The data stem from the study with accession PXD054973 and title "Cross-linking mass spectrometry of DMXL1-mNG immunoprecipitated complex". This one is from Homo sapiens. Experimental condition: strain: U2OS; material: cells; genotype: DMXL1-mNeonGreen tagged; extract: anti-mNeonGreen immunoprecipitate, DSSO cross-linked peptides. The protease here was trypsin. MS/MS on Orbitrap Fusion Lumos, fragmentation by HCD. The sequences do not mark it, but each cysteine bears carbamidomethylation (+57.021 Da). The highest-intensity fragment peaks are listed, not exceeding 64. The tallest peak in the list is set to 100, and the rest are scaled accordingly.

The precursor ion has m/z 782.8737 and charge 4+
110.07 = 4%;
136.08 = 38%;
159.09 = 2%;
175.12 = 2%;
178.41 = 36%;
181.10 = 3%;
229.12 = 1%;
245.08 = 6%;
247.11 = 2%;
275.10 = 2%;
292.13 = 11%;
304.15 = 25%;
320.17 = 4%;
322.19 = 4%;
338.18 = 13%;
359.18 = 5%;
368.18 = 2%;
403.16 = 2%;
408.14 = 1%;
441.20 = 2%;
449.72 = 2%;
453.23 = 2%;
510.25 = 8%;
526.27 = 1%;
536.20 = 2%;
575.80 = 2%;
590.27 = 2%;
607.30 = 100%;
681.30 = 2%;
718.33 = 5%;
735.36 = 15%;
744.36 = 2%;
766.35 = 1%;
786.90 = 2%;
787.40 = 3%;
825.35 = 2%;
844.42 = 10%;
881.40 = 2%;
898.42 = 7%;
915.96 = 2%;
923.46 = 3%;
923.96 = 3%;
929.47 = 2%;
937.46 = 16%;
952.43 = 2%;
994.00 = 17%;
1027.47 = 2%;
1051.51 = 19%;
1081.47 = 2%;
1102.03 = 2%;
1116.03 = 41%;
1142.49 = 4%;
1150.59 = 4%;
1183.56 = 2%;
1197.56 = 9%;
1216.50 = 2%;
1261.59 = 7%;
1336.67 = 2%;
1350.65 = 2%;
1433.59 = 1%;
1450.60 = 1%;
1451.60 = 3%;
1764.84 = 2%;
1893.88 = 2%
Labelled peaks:
  175.12 y1 +R
  322.19 y2 +F
  453.23 y3 +M
  510.25 y4 +G
  607.30 y5 +P
  304.15 y5^2+
  735.36 y6 +Q
  368.18 y6^2+
  898.42 y7 +Y
  449.72 y7^2+
  1027.47 y8 +E
  1142.49 y9 +D
  338.18 b3 +SIH
  681.30 b6 +PMD
  825.35 b8 +GS
  526.27 b10^2+ +LL
  1150.59 b11 +V
  575.80 b11^2+
  1336.67 b12 +W
  786.90 b14^2+ +HV
  844.42 b15^2+ +D
  937.46 b16^2+ +W
  994.00 b17^2+ +L
  1116.03 b19^2+ +DE
  744.36 b19^3+
  1197.56 b20^2+ +Y
  1261.59 b21^2+ +Q
  590.27 y5-NH3
  718.33 y6-NH3
  881.40 y7-NH3
  441.20 y7-NH3^2+
  320.17 b3-H2O
  229.12 int(LD)
  245.08 int(DE)
  292.13 int(YQ)
  408.14 int(DEY)
  536.20 int(DEYQ)
  110.07 imm(H)
  136.08 imm(Y)
  159.09 imm(W)
  787.40 b14^2+ 13C
Best match: SIHPMDGSLLVWHVDWLDEYQPGMFR
Confidence: 99%
Modifications: none | Molecular formula: C144H206N36O39S2 | Monoisotopic mass: 3127.4684 Da | Matched intensity: 79% | Protein match: DmX-like protein 1 (DMXL1, Q9Y485) | Protein positions: 495-520 | Precursor neutral mass: 3127.466 Da | Order not shown by the fragments: S1-H3, P4-D6, G7-S8, H13-V14